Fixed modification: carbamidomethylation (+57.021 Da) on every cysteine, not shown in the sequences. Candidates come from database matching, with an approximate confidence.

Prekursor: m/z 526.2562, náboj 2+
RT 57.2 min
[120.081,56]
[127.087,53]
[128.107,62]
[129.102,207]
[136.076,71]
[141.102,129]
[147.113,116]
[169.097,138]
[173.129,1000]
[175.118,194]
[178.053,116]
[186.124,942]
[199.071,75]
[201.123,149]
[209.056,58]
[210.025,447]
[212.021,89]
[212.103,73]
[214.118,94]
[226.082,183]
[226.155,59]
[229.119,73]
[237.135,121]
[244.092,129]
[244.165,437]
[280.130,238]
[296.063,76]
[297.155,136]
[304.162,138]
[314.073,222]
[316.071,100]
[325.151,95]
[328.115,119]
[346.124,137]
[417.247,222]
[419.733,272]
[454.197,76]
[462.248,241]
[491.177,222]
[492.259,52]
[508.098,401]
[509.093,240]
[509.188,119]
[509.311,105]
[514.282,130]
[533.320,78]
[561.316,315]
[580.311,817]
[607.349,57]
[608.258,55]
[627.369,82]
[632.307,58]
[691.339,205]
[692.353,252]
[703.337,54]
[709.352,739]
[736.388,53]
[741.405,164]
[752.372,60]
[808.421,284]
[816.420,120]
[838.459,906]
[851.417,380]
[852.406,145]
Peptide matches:
#1 ENVEYIER (confidence 99%)
PTMs: none
Elemental formula: C45H70N12O17
Theoretical neutral mass: 1050.4982 Da
Precursor mass error: -0.3 ppm
Bond coverage: 6 of 7
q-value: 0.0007
Source protein: Zinc finger Ran-binding domain-containing protein 2 (ZRANB2, O95218)
Position in protein: 110-117
Neutral mass: 1050.498 Da
Fragment matches:
580.311 → y4
709.352 → y5
808.421 → y6
417.247 → y3
691.339 → y5-H2O
175.118 → y1
226.082 → b2-H2O
304.162 → y2
244.092 → b2
325.151 → b3-H2O
454.197 → b4-H2O
136.076 → Imm-Y
Apparently also in the isolation window: NVPNLHVMK, 2+, precursor 526.29. Ions: y1 147.113, b2 214.118, y4 514.282, y5 627.369, y6 741.405, y7 838.459

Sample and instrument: Sampled organism(s): Homo sapiens. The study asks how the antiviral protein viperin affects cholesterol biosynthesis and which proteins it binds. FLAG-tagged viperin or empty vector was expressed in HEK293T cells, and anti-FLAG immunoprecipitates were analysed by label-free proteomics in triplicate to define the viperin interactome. Sample conditions: strain: HEK293T; material: cells; genotype: 3x-FLAG empty vector; treatment: anti-FLAG pull-down; extract: anti-FLAG immunoprecipitation. Protease for the digest: trypsin. Recorded with HCD fragmentation (instrument: Orbitrap Fusion).